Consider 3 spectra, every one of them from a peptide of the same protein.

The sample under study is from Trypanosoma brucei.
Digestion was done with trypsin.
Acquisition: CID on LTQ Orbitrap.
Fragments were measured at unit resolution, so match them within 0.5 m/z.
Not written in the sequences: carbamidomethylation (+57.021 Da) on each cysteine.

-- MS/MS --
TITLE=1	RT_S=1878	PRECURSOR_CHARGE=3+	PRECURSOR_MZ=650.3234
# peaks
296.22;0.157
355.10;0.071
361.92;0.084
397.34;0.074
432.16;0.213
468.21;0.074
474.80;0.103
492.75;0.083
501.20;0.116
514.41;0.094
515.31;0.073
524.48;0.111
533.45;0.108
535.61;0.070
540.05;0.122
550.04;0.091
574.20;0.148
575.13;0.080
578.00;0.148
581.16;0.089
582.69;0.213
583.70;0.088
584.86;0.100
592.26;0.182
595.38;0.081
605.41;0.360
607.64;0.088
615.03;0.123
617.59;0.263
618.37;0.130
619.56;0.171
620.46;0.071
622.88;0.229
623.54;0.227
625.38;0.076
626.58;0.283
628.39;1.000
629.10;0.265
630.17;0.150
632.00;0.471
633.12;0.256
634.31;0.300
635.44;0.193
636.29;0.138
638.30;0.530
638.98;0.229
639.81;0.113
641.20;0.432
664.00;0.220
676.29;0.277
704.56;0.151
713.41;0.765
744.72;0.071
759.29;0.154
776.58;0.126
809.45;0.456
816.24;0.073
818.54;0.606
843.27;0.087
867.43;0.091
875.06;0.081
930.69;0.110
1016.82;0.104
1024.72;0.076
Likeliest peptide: LSIPIVASNM[Oxidation]DTVCEQR (99%)
Ions assigned:
| m/z | ion |
|---|---|
| 296.22 | b3-H2O |
| 432.16 | y3 |
| 524.48 | b5 |
| 574.20 | y4-H2O |
| 584.86 | y9++ |
| 592.26 | y4 |
| 605.41 | b6-H2O |
| 623.54 | b6 |
| 628.39 | y10++ |
| 664.00 | y11++ |
| 713.41 | y12++ |
| 759.29 | b14++ |
| 809.45 | y14-H2O++ |
| 818.54 | y14++ |
| 875.06 | y15++ |

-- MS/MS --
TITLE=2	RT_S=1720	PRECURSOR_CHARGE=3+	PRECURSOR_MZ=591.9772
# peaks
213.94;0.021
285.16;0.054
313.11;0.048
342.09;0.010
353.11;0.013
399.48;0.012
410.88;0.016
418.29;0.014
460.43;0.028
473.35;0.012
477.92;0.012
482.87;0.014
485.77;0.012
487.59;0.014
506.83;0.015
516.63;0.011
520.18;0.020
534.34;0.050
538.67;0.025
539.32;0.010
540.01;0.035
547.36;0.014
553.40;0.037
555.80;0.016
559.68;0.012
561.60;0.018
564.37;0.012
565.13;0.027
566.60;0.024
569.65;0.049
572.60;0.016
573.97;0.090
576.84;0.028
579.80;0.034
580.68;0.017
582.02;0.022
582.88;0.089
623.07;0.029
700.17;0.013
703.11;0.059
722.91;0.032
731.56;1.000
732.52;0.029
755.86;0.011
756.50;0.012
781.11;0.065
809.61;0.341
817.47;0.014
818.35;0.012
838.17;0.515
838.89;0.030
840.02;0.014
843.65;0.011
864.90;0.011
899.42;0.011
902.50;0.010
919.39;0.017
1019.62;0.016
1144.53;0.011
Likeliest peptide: VGGVGCLLVVNCKNER (99%)
Ions assigned:
| m/z | ion |
|---|---|
| 213.94 | b3 |
| 285.16 | a4 |
| 313.11 | b4 |
| 460.43 | y7++ |
| 540.01 | y14+++ |
| 566.60 | y9++ |
| 623.07 | y10++ |
| 703.11 | y11++ |
| 731.56 | y12++ |
| 781.11 | y13++ |
| 809.61 | y14++ |
| 838.17 | y15++ |

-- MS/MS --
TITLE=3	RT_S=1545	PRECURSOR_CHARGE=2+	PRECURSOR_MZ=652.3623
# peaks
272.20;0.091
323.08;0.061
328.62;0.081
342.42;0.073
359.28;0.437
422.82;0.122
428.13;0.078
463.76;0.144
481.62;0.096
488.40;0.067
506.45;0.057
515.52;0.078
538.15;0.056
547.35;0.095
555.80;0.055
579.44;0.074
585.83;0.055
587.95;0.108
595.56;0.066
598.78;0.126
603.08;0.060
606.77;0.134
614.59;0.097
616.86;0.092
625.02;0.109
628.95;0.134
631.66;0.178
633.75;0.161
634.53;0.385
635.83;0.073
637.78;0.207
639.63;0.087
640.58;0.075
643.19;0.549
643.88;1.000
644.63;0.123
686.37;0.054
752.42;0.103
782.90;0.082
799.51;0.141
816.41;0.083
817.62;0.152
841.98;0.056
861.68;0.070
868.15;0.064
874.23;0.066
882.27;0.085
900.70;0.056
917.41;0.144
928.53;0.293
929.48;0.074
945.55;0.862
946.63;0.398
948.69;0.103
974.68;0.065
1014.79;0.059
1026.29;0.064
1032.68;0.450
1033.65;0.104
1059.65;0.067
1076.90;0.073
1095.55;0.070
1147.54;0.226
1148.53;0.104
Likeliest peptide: RAQSFLIESPR (99%)
Ions assigned:
| m/z | ion |
|---|---|
| 272.20 | y2 |
| 359.28 | y3 |
| 488.40 | y4 |
| 643.19 | p-H2O++ |
| 686.37 | b6-NH3 |
| 799.51 | b7-NH3 |
| 816.41 | b7 |
| 861.68 | y7 |
| 928.53 | b8-NH3 |
| 929.48 | b8-NH3 M+1 |
| 945.55 | b8 |
| 946.63 | b8 M+1 |
| 948.69 | y8 |
| 1032.68 | b9 |
| 1033.65 | b9 M+1 |
| 1059.65 | y9-NH3 |
| 1147.54 | y10 |
| 1148.53 | y10 M+1 |

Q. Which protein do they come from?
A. Inosine-5'-monophosphate dehydrogenase (Tb05.1P6.110, Q57ZS7).

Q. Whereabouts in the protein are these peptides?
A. LSIPIVASNMDTVCEQR (45-61), RAQSFLIESPR (93-103), VGGVGCLLVVNCKNER (124-139).

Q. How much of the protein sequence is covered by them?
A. 9% of the sequence (44 out of 491 residues).